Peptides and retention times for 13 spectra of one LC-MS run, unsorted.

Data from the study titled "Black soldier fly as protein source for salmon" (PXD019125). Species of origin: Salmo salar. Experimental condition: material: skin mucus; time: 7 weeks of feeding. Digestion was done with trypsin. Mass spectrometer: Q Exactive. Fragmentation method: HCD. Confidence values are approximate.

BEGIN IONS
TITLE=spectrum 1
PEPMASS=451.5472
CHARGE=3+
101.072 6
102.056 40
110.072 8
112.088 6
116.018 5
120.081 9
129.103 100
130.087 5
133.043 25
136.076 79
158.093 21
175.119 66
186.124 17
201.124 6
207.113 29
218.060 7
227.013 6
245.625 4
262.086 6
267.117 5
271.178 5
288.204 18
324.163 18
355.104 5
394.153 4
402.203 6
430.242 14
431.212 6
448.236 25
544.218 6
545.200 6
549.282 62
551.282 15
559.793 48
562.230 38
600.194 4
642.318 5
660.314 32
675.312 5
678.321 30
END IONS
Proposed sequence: C[Carbamidomethyl]GKTDIETC[Carbamidomethyl]LR
Estimated probability: 0.99
Other contenders: none in contention
Fragment matches: y1+ (175.119) | y4+ (549.282) | Imm-E (102.056) | b5+ (562.230) | y5-H2O+ (660.314) | y5+ (678.321) | y3+ (448.236) | a1+ (133.043) | y1-NH3+ (158.093) | y2+ (288.204) | internal-GK (186.124) | b2+ (218.060) | b5-NH3+ (545.200) | internal-GKTD (402.203) | Imm-R-NH3 (112.088) | internal-TC[Carbamidomethyl] (262.086) | y3-NH3+ (431.212) | b5-H2O+ (544.218) | y2-NH3+ (271.178) | b6+ (675.312)
Retention time: 18.4 min

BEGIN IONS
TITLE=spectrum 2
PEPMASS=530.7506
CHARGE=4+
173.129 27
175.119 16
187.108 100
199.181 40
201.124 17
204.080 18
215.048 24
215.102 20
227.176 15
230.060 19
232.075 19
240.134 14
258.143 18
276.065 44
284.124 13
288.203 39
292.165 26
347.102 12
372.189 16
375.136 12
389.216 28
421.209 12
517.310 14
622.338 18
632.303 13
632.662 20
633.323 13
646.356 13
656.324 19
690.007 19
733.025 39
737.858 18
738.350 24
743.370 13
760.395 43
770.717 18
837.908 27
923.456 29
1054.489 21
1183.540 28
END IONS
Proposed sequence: AC[Carbamidomethyl]DVSLYKEMYNEKNQK
Estimated probability: 0.99
Other contenders: none in contention
Fragment matches: y6+ (760.395) | y7+ (923.456) | y3+ (389.216) | y9+ (1183.540) | y13++ (837.908) | y8+ (1054.489) | y10++ (656.324) | b2+ (232.075) | a2+ (204.080) | y2-NH3+ (258.143) | y11++ (737.858) | y3-NH3+ (372.189) | y4+ (517.310) | y6-NH3+ (743.370) | y5+ (646.356) | b3+ (347.102) | internal-YKE (421.209) | internal-C[Carbamidomethyl]DV (375.136)
Retention time: 24.1 min

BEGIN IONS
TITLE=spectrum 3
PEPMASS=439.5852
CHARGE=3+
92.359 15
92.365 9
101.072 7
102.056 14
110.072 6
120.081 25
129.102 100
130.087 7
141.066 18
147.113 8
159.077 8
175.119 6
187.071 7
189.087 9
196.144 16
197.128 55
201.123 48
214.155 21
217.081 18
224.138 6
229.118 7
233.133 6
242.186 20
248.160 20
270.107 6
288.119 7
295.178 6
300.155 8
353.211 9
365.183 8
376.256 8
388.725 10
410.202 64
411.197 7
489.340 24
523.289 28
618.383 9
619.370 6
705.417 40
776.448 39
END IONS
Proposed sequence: QLADIASELKTK
Estimated probability: 0.99
Other contenders: none in contention
Fragment matches: y1-H2O+ (129.102) | b4-H2O+ (410.202) | internal-DI-CO (201.123) | y6+ (705.417) | y7+ (776.448) | b5-H2O+ (523.289) | y4+ (489.340) | a2+ (214.155) | internal-LK (242.186) | y2+ (248.160) | internal-AS-H2O (141.066) | internal-SE (217.081) | Imm-E (102.056) | y7++ (388.725) | internal-SE-CO (189.087) | y5+ (618.383) | y6++ (353.211) | y1+ (147.113) | y3+ (376.256) | internal-LAD (300.155) | internal-AS (159.077) | internal-ASE (288.119) | internal-AD (187.071) | a1+ (101.072) | internal-DI (229.118) | y1-NH3+ (130.087) | b2-H2O+ (224.138) | internal-ASE-H2O (270.107) | b3-H2O+ (295.178)
Retention time: 30.9 min

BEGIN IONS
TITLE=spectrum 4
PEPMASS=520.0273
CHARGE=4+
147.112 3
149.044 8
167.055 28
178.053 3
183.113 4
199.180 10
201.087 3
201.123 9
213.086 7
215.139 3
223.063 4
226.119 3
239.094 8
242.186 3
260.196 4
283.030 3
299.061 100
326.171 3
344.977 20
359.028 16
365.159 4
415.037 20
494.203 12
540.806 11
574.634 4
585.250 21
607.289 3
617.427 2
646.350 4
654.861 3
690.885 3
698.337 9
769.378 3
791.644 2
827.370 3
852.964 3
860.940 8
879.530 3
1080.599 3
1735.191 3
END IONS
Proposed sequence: [Acetyl]-SDKPDLAEVSNFDKTKLK
Estimated probability: 0.99
Other contenders: none in contention
Fragment matches: b5+ (585.250) | y9++ (540.806) | b6+ (698.337) | y11-NH3++ (646.350) | y2+ (260.196) | y7+ (879.530) | b7+ (769.378) | y1+ (147.112) | y11++ (654.861) | y15++ (852.964) | y9+ (1080.599) | y2-H2O+ (242.186) | y5+ (617.427)
Retention time: 31.3 min

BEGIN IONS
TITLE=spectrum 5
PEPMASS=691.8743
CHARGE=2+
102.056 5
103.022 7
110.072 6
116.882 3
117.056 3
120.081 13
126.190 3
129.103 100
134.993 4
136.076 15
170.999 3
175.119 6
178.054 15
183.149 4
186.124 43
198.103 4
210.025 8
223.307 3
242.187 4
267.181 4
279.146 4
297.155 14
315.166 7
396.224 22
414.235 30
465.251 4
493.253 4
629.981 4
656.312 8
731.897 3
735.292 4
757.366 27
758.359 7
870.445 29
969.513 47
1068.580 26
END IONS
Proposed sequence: [Acetyl]-SGKVVLTYFNGR
Estimated probability: 0.99
Other contenders: none in contention
Fragment matches: y8+ (969.513) | internal-GK (186.124) | b4+ (414.235) | y7+ (870.445) | y6+ (757.366) | y9+ (1068.580) | b4-H2O+ (396.224) | Imm-Y (136.076) | b3-H2O+ (297.155) | Imm-F (120.081) | y5+ (656.312) | b3+ (315.166) | y1+ (175.119) | a1+ (102.056) | y4+ (493.253)
Retention time: 40.8 min

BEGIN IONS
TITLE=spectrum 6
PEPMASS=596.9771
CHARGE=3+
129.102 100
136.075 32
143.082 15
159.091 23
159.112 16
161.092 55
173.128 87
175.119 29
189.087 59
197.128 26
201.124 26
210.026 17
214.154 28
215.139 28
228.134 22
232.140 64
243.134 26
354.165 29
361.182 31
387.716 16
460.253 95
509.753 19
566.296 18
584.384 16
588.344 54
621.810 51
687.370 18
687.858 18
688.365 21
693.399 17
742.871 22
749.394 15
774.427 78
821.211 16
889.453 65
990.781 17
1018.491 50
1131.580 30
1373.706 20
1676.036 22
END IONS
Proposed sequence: TSVQIELEDWKVEGR
Estimated probability: 0.99
Other contenders: none in contention
Fragment matches: y4+ (460.253) | y6+ (774.427) | y7+ (889.453) | y2+ (232.140) | b2+ (189.087) | a2+ (161.092) | y5+ (588.344) | y10-H2O++ (621.810) | y8+ (1018.491) | y3+ (361.182) | y9+ (1131.580) | y1+ (175.119) | internal-IE-CO (215.139) | internal-IE (243.134) | Imm-W (159.091) | internal-VQ (228.134) | y12-NH3++ (742.871) | y11+ (1373.706) | y8++ (509.753) | y9++ (566.296) | y6++ (387.716)
Retention time: 39.2 min

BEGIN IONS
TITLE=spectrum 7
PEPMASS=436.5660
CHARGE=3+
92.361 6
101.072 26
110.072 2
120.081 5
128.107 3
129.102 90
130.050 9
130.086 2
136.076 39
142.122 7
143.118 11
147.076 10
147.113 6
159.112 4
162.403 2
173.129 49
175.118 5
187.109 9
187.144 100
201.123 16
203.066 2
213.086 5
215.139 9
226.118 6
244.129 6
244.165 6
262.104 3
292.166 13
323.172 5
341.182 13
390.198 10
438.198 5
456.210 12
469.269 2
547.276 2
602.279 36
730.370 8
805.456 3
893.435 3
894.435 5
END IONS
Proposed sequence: TLSIYKPDKDQ
Estimated probability: 0.99
Other contenders: none in contention
Fragment matches: a2+ (187.144) | internal-LS-CO (173.129) | Imm-Y (136.076) | y5+ (602.279) | Imm-Q (101.072) | internal-LS (201.123) | internal-KPD (341.182) | internal-YK (292.166) | internal-PDKD (456.210) | y3+ (390.198) | y1+ (147.076) | b2+ (215.139) | y1-NH3+ (130.050) | y6+ (730.370) | internal-DK (244.129) | internal-PD (213.086) | y7+ (893.435) | y2+ (262.104) | y9++ (547.276)
Retention time: 20.4 min

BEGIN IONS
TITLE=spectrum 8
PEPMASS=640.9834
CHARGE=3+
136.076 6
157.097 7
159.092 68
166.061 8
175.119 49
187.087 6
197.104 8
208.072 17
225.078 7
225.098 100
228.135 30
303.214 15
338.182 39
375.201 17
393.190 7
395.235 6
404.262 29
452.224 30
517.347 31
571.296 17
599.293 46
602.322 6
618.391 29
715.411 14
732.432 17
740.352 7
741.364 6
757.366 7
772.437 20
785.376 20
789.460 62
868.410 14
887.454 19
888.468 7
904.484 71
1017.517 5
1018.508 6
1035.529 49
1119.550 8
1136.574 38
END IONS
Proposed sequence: SHLNFWTMDGNTLTKR
Estimated probability: 0.99
Other contenders: none in contention
Fragment matches: b2+ (225.098) | y8+ (904.484) | Imm-W (159.092) | y7+ (789.460) | y9+ (1035.529) | y1+ (175.119) | b5+ (599.293) | b3+ (338.182) | y10+ (1136.574) | y4+ (517.347) | internal-LN (228.135) | b4+ (452.224) | y5+ (618.391) | y3+ (404.262) | y7-NH3+ (772.437) | b6+ (785.376) | y8-NH3+ (887.454) | internal-LNF (375.201) | a5+ (571.296) | y6+ (732.432) | y2+ (303.214) | b7-H2O+ (868.410) | y6-NH3+ (715.411) | a2+ (197.104) | y10-NH3+ (1119.550) | b6++ (393.190) | y9-NH3+ (1018.508) | y7++ (395.235) | y9-H2O+ (1017.517)
Retention time: 33.9 min

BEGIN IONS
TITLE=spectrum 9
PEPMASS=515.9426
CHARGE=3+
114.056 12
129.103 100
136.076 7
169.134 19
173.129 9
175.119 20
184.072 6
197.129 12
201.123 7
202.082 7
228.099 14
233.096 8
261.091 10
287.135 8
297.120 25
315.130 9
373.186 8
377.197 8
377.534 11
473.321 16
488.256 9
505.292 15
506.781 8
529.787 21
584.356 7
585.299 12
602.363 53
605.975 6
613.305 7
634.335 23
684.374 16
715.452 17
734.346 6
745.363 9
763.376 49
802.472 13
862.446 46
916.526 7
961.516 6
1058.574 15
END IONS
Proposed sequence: VKMEPVVEEMRAK
Estimated probability: 0.99
Other contenders: none in contention
Fragment matches: y1-H2O+ (129.103) | y6+ (763.376) | y7+ (862.446) | y5+ (634.335) | y9++ (529.787) | b6+ (684.374) | y4+ (505.292) | y9+ (1058.574) | y6-H2O+ (745.363) | b4+ (488.256) | y6-H2O++ (373.186) | y2-NH3+ (201.123) | y8+ (961.516)
Retention time: 21.3 min

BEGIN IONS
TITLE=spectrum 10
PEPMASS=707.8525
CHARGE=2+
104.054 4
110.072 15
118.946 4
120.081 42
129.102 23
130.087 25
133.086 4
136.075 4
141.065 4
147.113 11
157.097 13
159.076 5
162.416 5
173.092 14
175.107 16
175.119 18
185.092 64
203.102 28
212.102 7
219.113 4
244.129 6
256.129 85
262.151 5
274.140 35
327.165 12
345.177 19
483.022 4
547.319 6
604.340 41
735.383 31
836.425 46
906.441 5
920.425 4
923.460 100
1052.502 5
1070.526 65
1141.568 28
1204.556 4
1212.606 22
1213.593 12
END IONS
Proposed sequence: TTAAFSTMGTALSR
Estimated probability: 0.99
Other contenders: none in contention
Fragment matches: y9+ (923.460) | b3-H2O+ (256.129) | y10+ (1070.526) | b2-H2O+ (185.092) | y8+ (836.425) | Imm-F (120.081) | y6+ (604.340) | b3+ (274.140) | y7+ (735.383) | y11+ (1141.568) | b2+ (203.102) | y12+ (1212.606) | b4+ (345.177) | y1+ (175.119) | a2+ (175.107) | internal-TA (173.092) | b4-H2O+ (327.165) | internal-TAA (244.129) | y5+ (547.319) | y9-NH3+ (906.441) | internal-GT (159.076) | y2+ (262.151) | internal-GT-H2O (141.065) | Imm-M (104.054) | internal-AF (219.113)
Retention time: 34.6 min

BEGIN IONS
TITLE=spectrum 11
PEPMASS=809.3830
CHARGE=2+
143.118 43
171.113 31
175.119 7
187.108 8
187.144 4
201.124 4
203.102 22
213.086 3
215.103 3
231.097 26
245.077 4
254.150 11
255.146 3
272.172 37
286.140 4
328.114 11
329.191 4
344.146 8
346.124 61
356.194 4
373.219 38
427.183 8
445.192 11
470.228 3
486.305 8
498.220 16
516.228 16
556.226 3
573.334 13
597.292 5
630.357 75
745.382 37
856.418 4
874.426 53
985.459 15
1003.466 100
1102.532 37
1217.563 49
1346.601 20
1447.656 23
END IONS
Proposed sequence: AVTEDVEEDGSITPR
Estimated probability: 0.99
Other contenders: none in contention
Fragment matches: y9+ (1003.466) | y6+ (630.357) | internal-TED (346.124) | y8+ (874.426) | y11+ (1217.563) | a2+ (143.118) | y3+ (373.219) | y7+ (745.382) | y10+ (1102.532) | y2+ (272.172) | b2+ (171.113) | internal-TE (231.097) | y13+ (1447.656) | internal-TE-CO (203.102) | b13+ (1346.601) | b5+ (516.228) | b5-H2O+ (498.220) | y9-H2O+ (985.459) | y5+ (573.334) | b3-H2O+ (254.150) | internal-VTED (445.192) | internal-TED-H2O (328.114) | internal-DV-CO (187.108) | y4+ (486.305) | internal-EDV (344.146) | y1+ (175.119) | b6-H2O+ (597.292) | y8-H2O+ (856.418) | internal-ED (245.077) | internal-VT (201.124) | y3-NH3+ (356.194) | internal-TE-H2O (213.086) | y2-NH3+ (255.146) | internal-DV (215.103)
Retention time: 27.4 min

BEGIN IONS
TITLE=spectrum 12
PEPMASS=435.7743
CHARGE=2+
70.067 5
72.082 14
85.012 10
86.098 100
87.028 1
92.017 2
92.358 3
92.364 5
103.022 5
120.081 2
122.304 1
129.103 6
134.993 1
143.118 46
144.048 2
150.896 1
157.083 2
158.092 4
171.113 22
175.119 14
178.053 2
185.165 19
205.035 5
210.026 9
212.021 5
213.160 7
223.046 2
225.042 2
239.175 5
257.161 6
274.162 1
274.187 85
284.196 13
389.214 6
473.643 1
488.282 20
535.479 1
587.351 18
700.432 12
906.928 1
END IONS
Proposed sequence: GLLVVDVR
Estimated probability: 0.99
Other contenders: none in contention
Fragment matches: Imm-L/I (86.098) | y2+ (274.187) | a2+ (143.118) | b2+ (171.113) | y4+ (488.282) | internal-LV-CO (185.165) | y5+ (587.351) | y1+ (175.119) | Imm-V (72.082) | b3+ (284.196) | y6+ (700.432) | internal-LV (213.160) | y3+ (389.214) | y2-NH3+ (257.161) | y1-NH3+ (158.092)
Retention time: 36.7 min

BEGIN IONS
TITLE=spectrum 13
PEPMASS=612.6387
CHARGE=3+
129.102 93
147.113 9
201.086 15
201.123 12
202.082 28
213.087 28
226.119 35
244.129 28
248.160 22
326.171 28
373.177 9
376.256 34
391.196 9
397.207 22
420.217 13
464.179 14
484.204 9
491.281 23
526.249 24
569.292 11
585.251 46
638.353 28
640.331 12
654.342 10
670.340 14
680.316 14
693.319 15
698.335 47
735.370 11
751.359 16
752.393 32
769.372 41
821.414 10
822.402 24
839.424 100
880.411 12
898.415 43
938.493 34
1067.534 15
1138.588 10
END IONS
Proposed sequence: [Acetyl]-SDKPDLAEVSNFDKTK
Estimated probability: 0.99
Other contenders: none in contention
Fragment matches: y7+ (839.424) | y1-H2O+ (129.102) | b6+ (698.335) | b5+ (585.251) | b8+ (898.415) | b7+ (769.372) | y3+ (376.256) | y8+ (938.493) | y6+ (752.393) | internal-PD (213.087) | internal-DK (244.129) | internal-SN (202.082) | internal-PDL (326.171) | y5+ (638.353) | internal-PDLAE (526.249) | y7-NH3+ (822.402) | y4+ (491.281) | y2+ (248.160) | internal-PDLA (397.207) | b7-H2O+ (751.359) | y9+ (1067.534) | internal-AE (201.086) | a6+ (670.340) | internal-SNFD (464.179) | y7++ (420.217) | b8-H2O+ (880.411) | y6-NH3+ (735.370) | y7-H2O+ (821.414) | internal-FDK (391.196) | y1+ (147.113)
Retention time: 31.9 min